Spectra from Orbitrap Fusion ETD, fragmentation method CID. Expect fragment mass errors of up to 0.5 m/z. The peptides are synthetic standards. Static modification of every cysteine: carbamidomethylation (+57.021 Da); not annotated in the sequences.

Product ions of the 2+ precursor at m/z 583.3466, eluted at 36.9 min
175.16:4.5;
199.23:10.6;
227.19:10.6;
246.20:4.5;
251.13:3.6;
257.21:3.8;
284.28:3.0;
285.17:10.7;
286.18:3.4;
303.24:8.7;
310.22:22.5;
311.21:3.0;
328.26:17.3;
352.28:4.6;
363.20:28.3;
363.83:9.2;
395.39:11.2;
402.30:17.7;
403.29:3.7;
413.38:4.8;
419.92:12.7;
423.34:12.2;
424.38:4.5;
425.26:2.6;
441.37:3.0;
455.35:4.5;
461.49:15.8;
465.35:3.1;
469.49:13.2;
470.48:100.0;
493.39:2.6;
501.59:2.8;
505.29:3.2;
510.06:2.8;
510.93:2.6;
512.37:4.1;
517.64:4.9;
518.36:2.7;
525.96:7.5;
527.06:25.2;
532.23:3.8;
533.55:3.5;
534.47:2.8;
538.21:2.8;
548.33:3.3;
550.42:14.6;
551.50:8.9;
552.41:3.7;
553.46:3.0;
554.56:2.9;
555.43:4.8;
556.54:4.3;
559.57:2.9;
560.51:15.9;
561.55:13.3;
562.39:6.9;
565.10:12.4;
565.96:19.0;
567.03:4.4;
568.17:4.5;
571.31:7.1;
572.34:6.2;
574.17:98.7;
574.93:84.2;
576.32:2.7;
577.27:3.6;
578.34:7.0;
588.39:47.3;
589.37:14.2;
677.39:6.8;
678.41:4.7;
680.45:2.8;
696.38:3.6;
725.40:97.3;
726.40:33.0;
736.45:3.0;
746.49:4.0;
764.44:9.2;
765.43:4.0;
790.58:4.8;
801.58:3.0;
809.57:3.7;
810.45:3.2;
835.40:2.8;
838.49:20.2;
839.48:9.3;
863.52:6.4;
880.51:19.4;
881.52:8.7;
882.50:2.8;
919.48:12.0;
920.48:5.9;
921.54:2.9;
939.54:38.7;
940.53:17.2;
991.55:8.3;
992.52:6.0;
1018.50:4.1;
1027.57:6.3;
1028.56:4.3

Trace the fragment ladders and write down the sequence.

In neutral form, the 2+ precursor at m/z 583.3466 has a mass of 1164.679 Da.

y ladder as read from the C-terminus, with water plus a proton (19.018) as the base:
y1 175.16: +156.14 = R
y2 303.24: +128.08 = K/Q
y3 402.30: +99.06 = V
y4 588.39: +186.09 = W
y5 725.40: +137.01 = H
y6 838.49: +113.09 = L/I
y7 939.54: +101.05 = T
Final y -> MH+: 226.15 = a gap (could be E + P, or L/I + L/I, in either order)

Reading the b ions from the N-terminus, with a proton (1.007) as the start:
b2 227.19: +226.18 = a gap (could be E + P, or L/I + L/I, in either order)
b3 328.26: +101.07 = T
b4 441.37: +113.11 = L/I
b5 578.34: +136.97 = H
b6 764.44: +186.10 = W
b7 863.52: +99.08 = V
b8 991.55: +128.03 = K/Q
The last b ion falls 156.13 short of MH+ minus water, which corresponds to R

Combined: [gap 226.18]TLHWV(K/Q)R. These steps give only the mass of each gap. Mass does not tell L from I, so L stands for either.

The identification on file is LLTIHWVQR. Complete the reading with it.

226.18 = LL (calculated 226.168)
Calculated mass 1164.677 Da; observed 1164.679 Da.

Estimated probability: 99%
Identified fragments: 175.16 y1; 303.24 y2; 402.30 y3; 588.39 y4; 725.40 y5; 363.20 y5²⁺; 838.49 y6; 419.92 y6²⁺; 939.54 y7; 470.48 y7²⁺; 527.06 y8²⁺; 227.19 b2; 328.26 b3; 441.37 b4; 578.34 b5; 764.44 b6; 863.52 b7; 991.55 b8; 285.17 y2-H2O; 571.31 y4-NH3; 310.22 b3-H2O; 423.34 b4-H2O; 746.49 b6-H2O; 199.23 a2; 413.38 a4; 550.42 a5; 736.45 a6; 574.17 precursor-H2O²⁺; 403.29 y3 13C; 424.38 b4-H2O 13C; 589.37 y4 13C; 726.40 y5 13C; 765.43 b6 13C; 839.48 y6 13C; 940.53 y7 13C; 992.52 b8 13C